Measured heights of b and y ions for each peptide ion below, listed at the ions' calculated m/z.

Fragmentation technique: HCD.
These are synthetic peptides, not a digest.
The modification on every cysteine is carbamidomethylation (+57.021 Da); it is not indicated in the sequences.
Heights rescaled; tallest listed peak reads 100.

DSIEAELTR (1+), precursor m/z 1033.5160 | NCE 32
m/z = 175.119; h = 32.0; assignment = y1
m/z = 203.066; h = 2.0; assignment = b2
m/z = 276.167; h = 5.9; assignment = y2
m/z = 316.150; h = 7.5; assignment = b3
m/z = 389.251; h = 25.0; assignment = y3
m/z = 445.193; h = 13.3; assignment = b4
m/z = 516.230; h = 13.6; assignment = b5
m/z = 518.293; h = 4.1; assignment = y4
m/z = 589.330; h = 44.5; assignment = y5
m/z = 645.273; h = 16.9; assignment = b6
m/z = 718.373; h = 3.2; assignment = y6
m/z = 758.357; h = 2.7; assignment = b7
m/z = 831.457; h = 2.8; assignment = y7
m/z = 859.404; h = 1.7; assignment = b8
m/z = 918.489; h = 100.0; assignment = y8

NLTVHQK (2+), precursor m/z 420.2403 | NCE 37
m/z = 147.113; h = 11.1; assignment = y1
m/z = 228.134; h = 19.9; assignment = b2
m/z = 275.171; h = 37.7; assignment = y2
m/z = 306.677; h = 5.9; assignment = y5(2+)
m/z = 329.182; h = 5.2; assignment = b3
m/z = 412.230; h = 100.0; assignment = y3
m/z = 511.299; h = 25.3; assignment = y4
m/z = 612.346; h = 68.1; assignment = y5
m/z = 725.430; h = 7.2; assignment = y6

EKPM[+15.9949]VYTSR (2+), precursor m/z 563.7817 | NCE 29
m/z = 175.119; h = 1.4; assignment = y1
m/z = 258.145; h = 1.4; assignment = b2
m/z = 262.151; h = 0.9; assignment = y2
m/z = 355.198; h = 0.2; assignment = b3
m/z = 363.199; h = 2.7; assignment = y3
m/z = 386.687; h = 0.7; assignment = y6(2+)
m/z = 435.213; h = 100.0; assignment = y7(2+)
m/z = 499.260; h = 7.3; assignment = y8(2+)
m/z = 502.233; h = 0.5; assignment = b4
m/z = 526.262; h = 7.9; assignment = y4
m/z = 601.301; h = 0.7; assignment = b5
m/z = 625.330; h = 8.4; assignment = y5
m/z = 772.366; h = 4.1; assignment = y6
m/z = 869.419; h = 49.8; assignment = y7

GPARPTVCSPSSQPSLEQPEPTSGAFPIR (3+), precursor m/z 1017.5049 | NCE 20
m/z = 175.119; h = 3.0; assignment = y1
m/z = 226.119; h = 0.9; assignment = b3
m/z = 382.220; h = 6.2; assignment = b4
m/z = 385.256; h = 14.7; assignment = y3
m/z = 473.261; h = 9.0; assignment = y9(2+)
m/z = 512.256; h = 1.4; assignment = b10(2+)
m/z = 532.324; h = 5.0; assignment = y4
m/z = 555.772; h = 2.2; assignment = b11(2+)
m/z = 580.320; h = 1.7; assignment = b6
m/z = 586.309; h = 27.9; assignment = y11(2+)
m/z = 599.288; h = 1.8; assignment = b12(2+)
m/z = 603.361; h = 1.5; assignment = y5
m/z = 650.338; h = 7.6; assignment = y12(2+)
m/z = 660.383; h = 5.4; assignment = y6
m/z = 663.317; h = 22.7; assignment = b13(2+)
m/z = 679.389; h = 6.3; assignment = b7
m/z = 711.843; h = 3.1; assignment = b14(2+)
m/z = 714.859; h = 1.5; assignment = y13(2+)
m/z = 747.415; h = 3.7; assignment = y7
m/z = 755.359; h = 6.3; assignment = b15(2+)
m/z = 771.402; h = 1.8; assignment = y14(2+)
m/z = 811.901; h = 14.1; assignment = b16(2+)
m/z = 839.419; h = 4.6; assignment = b8
m/z = 863.444; h = 44.1; assignment = y16(2+)
m/z = 876.423; h = 25.0; assignment = b17(2+)
m/z = 926.451; h = 21.3; assignment = b9
m/z = 927.473; h = 11.6; assignment = y17(2+)
m/z = 940.452; h = 75.3; assignment = b18(2+)
m/z = 945.515; h = 35.3; assignment = y9
m/z = 988.978; h = 2.8; assignment = b19(2+)
m/z = 1053.500; h = 17.1; assignment = b20(2+)
m/z = 1063.032; h = 12.2; assignment = y20(2+)
m/z = 1074.558; h = 5.8; assignment = y10
m/z = 1106.548; h = 2.0; assignment = y21(2+)
m/z = 1110.536; h = 4.0; assignment = b11
m/z = 1152.550; h = 1.1; assignment = b22(2+)
m/z = 1171.611; h = 100.0; assignment = y11
m/z = 1186.563; h = 0.9; assignment = y22(2+)
m/z = 1196.066; h = 1.5; assignment = b23(2+)
m/z = 1197.568; h = 5.4; assignment = b12
m/z = 1260.095; h = 2.4; assignment = b25(2+)
m/z = 1299.669; h = 15.3; assignment = y12
m/z = 1325.627; h = 36.8; assignment = b13
m/z = 1333.629; h = 3.9; assignment = b26(2+)
m/z = 1335.147; h = 4.3; assignment = y25(2+)
m/z = 1428.712; h = 10.4; assignment = y13
m/z = 1509.711; h = 1.8; assignment = b15
m/z = 1541.796; h = 2.5; assignment = y14
m/z = 1622.796; h = 1.9; assignment = b16
m/z = 1628.828; h = 1.0; assignment = y15
m/z = 1725.881; h = 12.0; assignment = y16
m/z = 1751.838; h = 4.3; assignment = b17
m/z = 1879.897; h = 5.7; assignment = b18

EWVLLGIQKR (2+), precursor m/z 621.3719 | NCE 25
m/z = 175.119; h = 6.5; assignment = y1
m/z = 301.193; h = 0.4; assignment = y5(2+)
m/z = 303.214; h = 4.1; assignment = y2
m/z = 316.129; h = 39.3; assignment = b2
m/z = 357.735; h = 2.4; assignment = y6(2+)
m/z = 414.277; h = 12.3; assignment = y7(2+)
m/z = 415.198; h = 39.8; assignment = b3
m/z = 431.272; h = 9.9; assignment = y3
m/z = 463.811; h = 28.1; assignment = y8(2+)
m/z = 528.282; h = 20.8; assignment = b4
m/z = 544.357; h = 8.4; assignment = y4
m/z = 556.851; h = 15.2; assignment = y9(2+)
m/z = 601.378; h = 100.0; assignment = y5
m/z = 641.366; h = 11.8; assignment = b5
m/z = 698.387; h = 3.9; assignment = b6
m/z = 714.462; h = 53.8; assignment = y6
m/z = 811.471; h = 1.9; assignment = b7
m/z = 827.546; h = 53.0; assignment = y7
m/z = 926.615; h = 30.1; assignment = y8
m/z = 939.530; h = 0.6; assignment = b8
m/z = 1067.625; h = 0.6; assignment = b9

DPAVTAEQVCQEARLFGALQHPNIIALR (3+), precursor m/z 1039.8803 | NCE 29
m/z = 175.119; h = 5.7; assignment = y1
m/z = 213.087; h = 19.2; assignment = b2
m/z = 284.124; h = 100.0; assignment = b3
m/z = 288.203; h = 1.1; assignment = y2
m/z = 359.240; h = 3.0; assignment = y3
m/z = 383.193; h = 36.7; assignment = b4
m/z = 398.756; h = 1.4; assignment = y7(2+)
m/z = 467.285; h = 7.8; assignment = y8(2+)
m/z = 472.324; h = 2.3; assignment = y4
m/z = 484.240; h = 16.2; assignment = b5
m/z = 531.314; h = 1.9; assignment = y9(2+)
m/z = 555.277; h = 7.9; assignment = b6
m/z = 585.408; h = 0.8; assignment = y5
m/z = 587.856; h = 2.9; assignment = y10(2+)
m/z = 623.375; h = 2.5; assignment = y11(2+)
m/z = 651.886; h = 3.7; assignment = y12(2+)
m/z = 684.320; h = 8.1; assignment = b7
m/z = 699.451; h = 1.0; assignment = y6
m/z = 725.420; h = 2.1; assignment = y13(2+)
m/z = 778.362; h = 4.7; assignment = b14(2+)
m/z = 781.962; h = 0.8; assignment = y14(2+)
m/z = 796.504; h = 26.8; assignment = y7
m/z = 812.378; h = 4.7; assignment = b8
m/z = 834.904; h = 2.5; assignment = b15(2+)
m/z = 860.012; h = 2.8; assignment = y15(2+)
m/z = 895.531; h = 4.1; assignment = y16(2+)
m/z = 908.438; h = 1.2; assignment = b16(2+)
m/z = 911.447; h = 4.4; assignment = b9
m/z = 933.563; h = 10.6; assignment = y8
m/z = 936.949; h = 1.3; assignment = b17(2+)
m/z = 960.052; h = 3.2; assignment = y17(2+)
m/z = 972.468; h = 2.3; assignment = b18(2+)
m/z = 1024.082; h = 3.0; assignment = y18(2+)
m/z = 1061.621; h = 6.1; assignment = y9
m/z = 1071.478; h = 0.4; assignment = b10
m/z = 1093.039; h = 1.1; assignment = b20(2+)
m/z = 1104.097; h = 14.1; assignment = y19(2+)
m/z = 1153.631; h = 9.3; assignment = y20(2+)
m/z = 1161.568; h = 4.1; assignment = b21(2+)
m/z = 1174.705; h = 2.1; assignment = y10
m/z = 1217.660; h = 11.7; assignment = y21(2+)
m/z = 1245.743; h = 1.0; assignment = y11
m/z = 1267.116; h = 0.7; assignment = b23(2+)
m/z = 1282.182; h = 15.3; assignment = y22(2+)
m/z = 1302.764; h = 4.4; assignment = y12
m/z = 1317.700; h = 18.5; assignment = y23(2+)
m/z = 1323.658; h = 0.7; assignment = b24(2+)
m/z = 1368.224; h = 45.4; assignment = y24(2+)
m/z = 1380.200; h = 0.4; assignment = b25(2+)
m/z = 1415.719; h = 0.4; assignment = b26(2+)
m/z = 1417.758; h = 7.9; assignment = y25(2+)
m/z = 1449.833; h = 1.2; assignment = y13
m/z = 1453.277; h = 3.8; assignment = y26(2+)
m/z = 1472.261; h = 0.5; assignment = b27(2+)

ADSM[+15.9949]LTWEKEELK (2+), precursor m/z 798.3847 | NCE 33
m/z = 147.113; h = 45.8; assignment = y1
m/z = 187.071; h = 15.3; assignment = b2
m/z = 260.197; h = 45.0; assignment = y2
m/z = 274.103; h = 30.4; assignment = b3
m/z = 389.239; h = 15.0; assignment = y3
m/z = 421.139; h = 28.0; assignment = b4
m/z = 518.282; h = 21.6; assignment = y4
m/z = 531.777; h = 8.4; assignment = y8(2+)
m/z = 534.223; h = 7.4; assignment = b5
m/z = 588.319; h = 11.1; assignment = y9(2+)
m/z = 635.271; h = 6.9; assignment = b6
m/z = 646.377; h = 35.9; assignment = y5
m/z = 661.837; h = 6.6; assignment = y10(2+)
m/z = 705.353; h = 38.4; assignment = y11(2+)
m/z = 762.866; h = 11.4; assignment = y12(2+)
m/z = 775.420; h = 37.1; assignment = y6
m/z = 950.392; h = 6.0; assignment = b8
m/z = 961.499; h = 71.3; assignment = y7
m/z = 1062.547; h = 100.0; assignment = y8
m/z = 1175.631; h = 40.0; assignment = y9
m/z = 1207.530; h = 7.0; assignment = b10
m/z = 1336.573; h = 11.4; assignment = b11
m/z = 1449.657; h = 4.3; assignment = b12

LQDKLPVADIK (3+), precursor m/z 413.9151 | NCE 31
m/z = 147.113; h = 44.7; assignment = y1
m/z = 242.150; h = 23.6; assignment = b2
m/z = 260.197; h = 89.7; assignment = y2
m/z = 321.695; h = 14.6; assignment = y6(2+)
m/z = 348.208; h = 12.4; assignment = b6(2+)
m/z = 357.177; h = 5.2; assignment = b3
m/z = 375.224; h = 10.1; assignment = y3
m/z = 446.261; h = 37.0; assignment = y4
m/z = 485.272; h = 14.3; assignment = b4
m/z = 499.798; h = 4.8; assignment = y9(2+)
m/z = 545.329; h = 19.4; assignment = y5
m/z = 563.827; h = 5.9; assignment = y10(2+)
m/z = 598.356; h = 20.2; assignment = b5
m/z = 642.382; h = 100.0; assignment = y6
m/z = 755.466; h = 15.3; assignment = y7
m/z = 883.561; h = 3.2; assignment = y8

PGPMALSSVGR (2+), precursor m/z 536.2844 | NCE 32
m/z = 155.081; h = 29.3; assignment = b2
m/z = 175.119; h = 7.8; assignment = y1
m/z = 232.140; h = 3.9; assignment = y2
m/z = 252.134; h = 14.0; assignment = b3
m/z = 253.140; h = 0.7; assignment = y5(2+)
m/z = 331.209; h = 4.3; assignment = y3
m/z = 383.175; h = 11.3; assignment = b4
m/z = 410.721; h = 0.9; assignment = y8(2+)
m/z = 418.241; h = 15.9; assignment = y4
m/z = 454.212; h = 22.0; assignment = b5
m/z = 459.247; h = 83.6; assignment = y9(2+)
m/z = 487.758; h = 10.3; assignment = y10(2+)
m/z = 505.273; h = 65.2; assignment = y5
m/z = 567.296; h = 7.6; assignment = b6
m/z = 618.357; h = 70.8; assignment = y6
m/z = 654.328; h = 1.7; assignment = b7
m/z = 689.394; h = 100.0; assignment = y7
m/z = 820.435; h = 43.1; assignment = y8
m/z = 917.487; h = 30.0; assignment = y9
m/z = 974.509; h = 69.9; assignment = y10

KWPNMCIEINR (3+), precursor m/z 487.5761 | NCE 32
m/z = 158.094; h = 1.9; assignment = b2(2+)
m/z = 175.119; h = 12.6; assignment = y1
m/z = 263.642; h = 0.7; assignment = b4(2+)
m/z = 289.162; h = 11.4; assignment = y2
m/z = 315.182; h = 6.6; assignment = b2
m/z = 322.690; h = 0.6; assignment = y5(2+)
m/z = 329.163; h = 4.0; assignment = b5(2+)
m/z = 402.246; h = 41.9; assignment = y3
m/z = 402.705; h = 2.1; assignment = y6(2+)
m/z = 409.178; h = 2.7; assignment = b6(2+)
m/z = 412.234; h = 0.6; assignment = b3
m/z = 526.277; h = 34.9; assignment = b4
m/z = 530.241; h = 0.6; assignment = b8(2+)
m/z = 531.289; h = 100.0; assignment = y4
m/z = 573.773; h = 2.6; assignment = y9(2+)
m/z = 644.373; h = 68.0; assignment = y5
m/z = 657.318; h = 16.7; assignment = b5
m/z = 804.403; h = 26.2; assignment = y6
m/z = 817.348; h = 11.8; assignment = b6
m/z = 930.432; h = 2.3; assignment = b7
m/z = 935.444; h = 2.9; assignment = y7
m/z = 1049.487; h = 1.8; assignment = y8
m/z = 1059.475; h = 0.9; assignment = b8